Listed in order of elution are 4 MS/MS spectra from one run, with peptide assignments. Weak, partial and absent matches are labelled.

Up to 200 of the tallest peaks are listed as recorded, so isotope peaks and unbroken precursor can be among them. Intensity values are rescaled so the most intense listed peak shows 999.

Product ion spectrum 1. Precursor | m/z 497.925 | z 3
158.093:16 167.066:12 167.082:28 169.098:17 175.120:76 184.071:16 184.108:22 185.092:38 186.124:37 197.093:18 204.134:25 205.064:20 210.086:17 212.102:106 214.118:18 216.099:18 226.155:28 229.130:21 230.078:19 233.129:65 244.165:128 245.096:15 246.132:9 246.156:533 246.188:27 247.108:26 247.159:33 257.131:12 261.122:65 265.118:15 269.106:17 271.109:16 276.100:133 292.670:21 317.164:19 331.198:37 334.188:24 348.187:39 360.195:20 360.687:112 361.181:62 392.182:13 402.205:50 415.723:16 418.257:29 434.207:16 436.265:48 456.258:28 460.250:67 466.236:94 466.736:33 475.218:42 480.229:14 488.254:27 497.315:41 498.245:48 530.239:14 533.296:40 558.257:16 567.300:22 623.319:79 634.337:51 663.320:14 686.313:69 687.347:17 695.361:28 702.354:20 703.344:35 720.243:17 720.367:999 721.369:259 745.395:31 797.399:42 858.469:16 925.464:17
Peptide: K(cam)IHMQYTTTSPK (outside chance)
Precursor neutral mass: 1490.753 Da
Annotated peaks:
226.155: y2-18
244.165: y2
331.198: y3
348.187: b5^2
418.257: b3-18
436.265: b3
533.296: y5
567.300: b4
634.337: y6
695.361: b5
797.399: y7
925.464: y8

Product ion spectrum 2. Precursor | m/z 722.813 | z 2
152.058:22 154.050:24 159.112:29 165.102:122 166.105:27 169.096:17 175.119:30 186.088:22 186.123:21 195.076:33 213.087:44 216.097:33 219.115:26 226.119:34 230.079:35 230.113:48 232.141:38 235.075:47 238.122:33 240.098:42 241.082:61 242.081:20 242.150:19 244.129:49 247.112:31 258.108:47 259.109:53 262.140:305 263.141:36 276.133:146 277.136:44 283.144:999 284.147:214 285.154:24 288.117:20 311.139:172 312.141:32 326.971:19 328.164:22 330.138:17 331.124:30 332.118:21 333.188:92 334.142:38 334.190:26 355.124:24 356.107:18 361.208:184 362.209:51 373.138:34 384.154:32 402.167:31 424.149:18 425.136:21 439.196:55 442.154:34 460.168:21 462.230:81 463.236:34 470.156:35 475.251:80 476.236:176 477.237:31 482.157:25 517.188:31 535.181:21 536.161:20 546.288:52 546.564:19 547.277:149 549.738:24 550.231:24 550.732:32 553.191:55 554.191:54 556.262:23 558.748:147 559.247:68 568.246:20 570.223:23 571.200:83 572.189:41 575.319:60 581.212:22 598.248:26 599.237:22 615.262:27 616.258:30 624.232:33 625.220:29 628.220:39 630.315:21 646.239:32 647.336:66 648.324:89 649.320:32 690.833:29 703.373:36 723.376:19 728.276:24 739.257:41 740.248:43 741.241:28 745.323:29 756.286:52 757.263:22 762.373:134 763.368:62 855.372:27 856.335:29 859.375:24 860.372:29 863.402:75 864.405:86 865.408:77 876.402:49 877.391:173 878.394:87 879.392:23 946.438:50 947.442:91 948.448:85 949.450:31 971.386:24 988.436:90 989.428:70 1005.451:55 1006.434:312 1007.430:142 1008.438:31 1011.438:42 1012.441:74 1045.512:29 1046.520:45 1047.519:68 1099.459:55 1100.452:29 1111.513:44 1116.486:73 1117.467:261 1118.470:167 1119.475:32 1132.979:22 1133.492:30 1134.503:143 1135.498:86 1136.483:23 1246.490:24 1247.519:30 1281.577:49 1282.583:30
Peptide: YFQEDNTAN(deam)VDK (uncertain); or YFQEDN(deam)TANVDK (uncertain)
The site of the modification is ambiguous.
Precursor neutral mass: 1443.611 Da
Annotated peaks under the best match:
216.097: int(NT)
230.079: int(DN)
230.113: int(QE-28)
240.098: int(QE-18)
244.129: y2-18
258.108: int(QE)
262.140: y2
263.141: y2 13C
276.133: int(FQ)
277.136: int(FQ) 13C
283.144: a2
284.147: a2 13C
288.117: int(TAN(deam))
311.139: b2
312.141: b2 13C
331.124: int(DNT)
355.124: int(QED-18)
361.208: y3
362.209: y3 13C
373.138: int(QED)
439.196: b3
460.168: int(EDNT)
476.236: y4
477.237: y4 13C
547.277: y5
550.231: b4-18
558.748: y10-18^2
559.247: y10-18^2 13C
568.246: b4
630.315: y6-18
648.324: y6
745.323: y7-17
762.373: y7
859.375: y8-18
860.372: y8-17
877.391: y8
878.394: y8 13C
879.392: y8 13C2
988.436: y9-18
1006.434: y9
1007.430: y9 13C
1008.438: y9 13C2
1116.486: y10-18
1117.467: y10-17
1118.470: y10-17 13C
1119.475: y10-17 13C2
1134.503: y10
1135.498: y10 13C
1281.577: y11
1282.583: y11 13C

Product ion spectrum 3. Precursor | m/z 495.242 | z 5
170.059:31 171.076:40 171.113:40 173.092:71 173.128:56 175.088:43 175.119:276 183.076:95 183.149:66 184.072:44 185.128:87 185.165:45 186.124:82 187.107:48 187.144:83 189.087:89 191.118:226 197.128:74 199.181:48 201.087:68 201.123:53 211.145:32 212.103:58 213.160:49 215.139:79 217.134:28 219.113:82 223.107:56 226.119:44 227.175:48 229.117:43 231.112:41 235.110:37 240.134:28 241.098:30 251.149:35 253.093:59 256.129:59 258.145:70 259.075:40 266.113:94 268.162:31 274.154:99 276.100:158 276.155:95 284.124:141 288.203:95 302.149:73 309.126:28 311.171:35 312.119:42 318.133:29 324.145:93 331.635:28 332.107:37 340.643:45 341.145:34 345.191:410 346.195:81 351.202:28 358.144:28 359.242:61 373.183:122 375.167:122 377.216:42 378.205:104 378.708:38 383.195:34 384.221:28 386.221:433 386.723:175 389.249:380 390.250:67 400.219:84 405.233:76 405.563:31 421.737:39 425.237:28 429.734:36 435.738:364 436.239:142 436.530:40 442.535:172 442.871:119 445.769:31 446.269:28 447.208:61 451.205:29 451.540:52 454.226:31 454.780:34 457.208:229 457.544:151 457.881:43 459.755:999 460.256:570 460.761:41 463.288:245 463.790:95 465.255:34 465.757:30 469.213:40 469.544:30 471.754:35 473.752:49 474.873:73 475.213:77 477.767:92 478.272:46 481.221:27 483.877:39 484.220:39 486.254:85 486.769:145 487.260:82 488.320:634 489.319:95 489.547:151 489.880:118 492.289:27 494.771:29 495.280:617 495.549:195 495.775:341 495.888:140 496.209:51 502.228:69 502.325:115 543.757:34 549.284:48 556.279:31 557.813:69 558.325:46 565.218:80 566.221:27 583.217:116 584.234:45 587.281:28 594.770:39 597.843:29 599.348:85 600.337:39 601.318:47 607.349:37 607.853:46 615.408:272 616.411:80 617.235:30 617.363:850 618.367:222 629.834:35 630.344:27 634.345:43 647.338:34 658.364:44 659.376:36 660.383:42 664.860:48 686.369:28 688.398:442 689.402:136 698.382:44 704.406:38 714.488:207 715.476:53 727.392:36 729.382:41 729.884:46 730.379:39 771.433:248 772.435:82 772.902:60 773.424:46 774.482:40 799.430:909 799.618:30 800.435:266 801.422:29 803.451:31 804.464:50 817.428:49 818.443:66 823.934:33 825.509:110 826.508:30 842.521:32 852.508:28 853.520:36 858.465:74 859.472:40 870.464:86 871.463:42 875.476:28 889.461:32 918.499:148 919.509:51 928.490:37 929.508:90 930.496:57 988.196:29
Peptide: WHDGSPFTSEDVK(cam)ASLERPEK (uncertain)
Precursor neutral mass: 2471.174 Da
Annotated peaks:
187.107: y3^2
258.145: y2-18
276.155: y2
324.145: b2
331.635: b6-18^2
340.643: b6^2
341.145: b6^2 13C
377.216: y6-18^2
386.221: y6^2
386.723: y6^2 13C
405.233: y10^3
429.734: y7^2
465.255: y8^2
465.757: y8^2 13C
549.284: y14^3
557.813: y9^2
565.218: b5-18
566.221: b5-18 13C
583.217: b5
607.349: y10^2
607.853: y10^2 13C
664.860: y11^2
729.382: y12^2
729.884: y12^2 13C
771.433: y6
772.435: y6 13C
772.902: y13^2
858.465: y7
859.472: y7 13C
929.508: y8

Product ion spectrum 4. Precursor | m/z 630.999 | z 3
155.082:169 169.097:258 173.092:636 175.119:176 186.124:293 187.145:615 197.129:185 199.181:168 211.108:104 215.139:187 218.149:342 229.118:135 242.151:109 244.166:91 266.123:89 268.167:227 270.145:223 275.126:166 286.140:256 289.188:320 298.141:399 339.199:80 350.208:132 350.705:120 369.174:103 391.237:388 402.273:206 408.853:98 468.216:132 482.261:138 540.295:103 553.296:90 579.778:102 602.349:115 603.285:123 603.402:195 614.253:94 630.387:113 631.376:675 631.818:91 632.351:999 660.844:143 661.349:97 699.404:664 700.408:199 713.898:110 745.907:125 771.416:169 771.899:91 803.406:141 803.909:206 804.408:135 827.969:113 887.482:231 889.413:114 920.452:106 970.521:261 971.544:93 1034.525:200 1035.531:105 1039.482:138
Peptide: ATLDGLTK(cam)M(ox)STPAEIAAK (favoured)
Precursor neutral mass: 1889.975 Da
Annotated peaks:
155.082: b2-18
173.092: b2
218.149: y2
268.167: b3-18
270.145: int(TPA)
286.140: int(LDG)
289.188: y3
298.141: int(PAE)
350.208: y7^2
402.273: y4
482.261: int(PAEIA)
553.296: b6-18
602.349: y6
660.844: y12^2
661.349: y12^2 13C
699.404: y7
700.408: y7 13C
713.898: y14-64^2
745.907: y14^2
771.416: y15-64^2
803.406: y15^2
803.909: y15^2 13C
804.408: y15^2 13C2
887.482: y9
970.521: y10-64
1034.525: y10
1035.531: y10 13C

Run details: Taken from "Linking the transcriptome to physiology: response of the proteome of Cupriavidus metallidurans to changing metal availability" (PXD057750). The sample was sourced from Cupriavidus metallidurans CH34. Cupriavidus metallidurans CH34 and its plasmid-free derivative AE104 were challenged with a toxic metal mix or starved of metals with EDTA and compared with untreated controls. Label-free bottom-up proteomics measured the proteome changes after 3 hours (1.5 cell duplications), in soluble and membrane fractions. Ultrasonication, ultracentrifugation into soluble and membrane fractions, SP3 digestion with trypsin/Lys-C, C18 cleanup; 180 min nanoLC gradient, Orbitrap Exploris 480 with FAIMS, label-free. Recorded for this sample: medium: Tris-buffered mineral salt medium with sodium gluconate. The protein sample was treated with trypsin for digestion. Recorded with HCD fragmentation (instrument: Orbitrap Exploris 480).